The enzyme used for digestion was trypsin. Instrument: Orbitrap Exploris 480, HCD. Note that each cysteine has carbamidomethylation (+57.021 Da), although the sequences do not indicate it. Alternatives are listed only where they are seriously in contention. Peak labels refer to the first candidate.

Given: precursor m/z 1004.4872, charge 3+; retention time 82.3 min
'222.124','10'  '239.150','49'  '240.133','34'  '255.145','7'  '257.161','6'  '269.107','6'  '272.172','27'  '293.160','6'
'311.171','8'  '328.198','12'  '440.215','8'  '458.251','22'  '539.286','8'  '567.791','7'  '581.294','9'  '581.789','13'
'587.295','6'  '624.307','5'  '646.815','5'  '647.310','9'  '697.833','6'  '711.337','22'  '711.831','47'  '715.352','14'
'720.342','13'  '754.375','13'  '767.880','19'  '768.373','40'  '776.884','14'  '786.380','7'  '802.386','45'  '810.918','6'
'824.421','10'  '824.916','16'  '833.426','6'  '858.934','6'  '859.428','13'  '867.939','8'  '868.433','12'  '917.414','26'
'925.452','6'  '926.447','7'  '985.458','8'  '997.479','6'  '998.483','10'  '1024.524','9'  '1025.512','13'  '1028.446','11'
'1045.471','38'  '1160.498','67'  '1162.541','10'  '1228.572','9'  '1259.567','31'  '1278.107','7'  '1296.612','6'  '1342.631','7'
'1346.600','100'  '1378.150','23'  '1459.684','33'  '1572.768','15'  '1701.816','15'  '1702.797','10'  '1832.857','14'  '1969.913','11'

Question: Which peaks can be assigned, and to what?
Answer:
272.172 → y2
458.251 → y3
587.295 → y4
715.352 → y6
802.386 → y7
917.414 → y8
1045.471 → y9
1160.498 → y10
1259.567 → y11
1346.600 → y12
1459.684 → y13
1572.768 → y14
1701.816 → y15
1832.857 → y16
1969.913 → y17
985.458 → y17++
1228.572 → y21++
1278.107 → y22++
1342.631 → y23++
1378.150 → y24++
257.161 → b2
328.198 → b3
720.342 → b12++
776.884 → b13++
833.426 → b14++
255.145 → y2-NH3
1028.446 → y9-NH3
239.150 → b2-H2O
240.133 → b2-NH3
311.171 → b3-NH3
440.215 → b4-NH3
539.286 → b5-NH3
925.452 → b8-H2O
926.447 → b8-NH3
1024.524 → b9-H2O
1025.512 → b9-NH3
581.294 → b10-H2O++
581.789 → b10-NH3++
646.815 → b11-H2O++
647.310 → b11-NH3++
711.337 → b12-H2O++
711.831 → b12-NH3++
767.880 → b13-H2O++
768.373 → b13-NH3++
824.421 → b14-H2O++
824.916 → b14-NH3++
867.939 → b15-H2O++
868.433 → b15-NH3++
998.483 → parent-H2O+++
269.107 → internal HM

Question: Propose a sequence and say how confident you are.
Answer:
#1 QKAEVYSHVHMELISVDQDSGAEWPR (confident, 99%)

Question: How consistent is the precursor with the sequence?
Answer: Taking 1004.4820 as the calculated m/z, the error equals +5.1 ppm.

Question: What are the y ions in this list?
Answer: y2, y3, y4, y6, y7, y8, y9, y10, y11, y12, y13, y14, y15, y16, y17, y21, y22, y23 and y24.

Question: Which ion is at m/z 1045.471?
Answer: m/z 1045.471 is assigned as y9, that is, the last 9 residues (QDSGAEWPR), charge 1+.

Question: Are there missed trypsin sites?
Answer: 1 missed, following K2.